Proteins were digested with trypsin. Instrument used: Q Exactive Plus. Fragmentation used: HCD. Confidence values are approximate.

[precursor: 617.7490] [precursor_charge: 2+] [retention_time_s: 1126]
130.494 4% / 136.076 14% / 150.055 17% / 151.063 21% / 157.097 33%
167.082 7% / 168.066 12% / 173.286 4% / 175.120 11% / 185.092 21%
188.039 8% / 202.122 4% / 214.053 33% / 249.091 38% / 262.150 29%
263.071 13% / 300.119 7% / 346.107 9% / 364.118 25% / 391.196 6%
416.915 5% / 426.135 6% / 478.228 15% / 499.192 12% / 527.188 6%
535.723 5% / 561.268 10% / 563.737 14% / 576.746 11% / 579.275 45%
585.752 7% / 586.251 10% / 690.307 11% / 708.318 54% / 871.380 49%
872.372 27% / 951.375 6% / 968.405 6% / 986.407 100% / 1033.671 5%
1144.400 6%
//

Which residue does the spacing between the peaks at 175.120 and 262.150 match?
The peaks are 87.030 apart, matching serine (S) with residue mass 87.032.

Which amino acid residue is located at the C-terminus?
R = arginine.

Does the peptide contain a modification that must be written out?
Yes, oxidation on M2.

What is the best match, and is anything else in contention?
TM[+15.9949]DYETSESR
Confidence in the match: 0.99
Close rivals: none

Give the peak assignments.
136.076 immonium Y; 175.120 y1; 185.092 b2-CH4SO; 249.091 b2; 262.150 y2; 263.071 internal M[+15.9949]D; 300.119 b3-CH4SO; 346.107 b3-H2O; 364.118 b3; 391.196 y3; 426.135 internal M[+15.9949]DY; 478.228 y4; 527.188 b4; 561.268 y5-H2O; 579.275 y5; 585.752 parent-CH4SO^2+; 586.251 parent-CH4SO^2+ M+1; 690.307 y6-H2O; 708.318 y6; 871.380 y7; 968.405 y8-H2O; 986.407 y8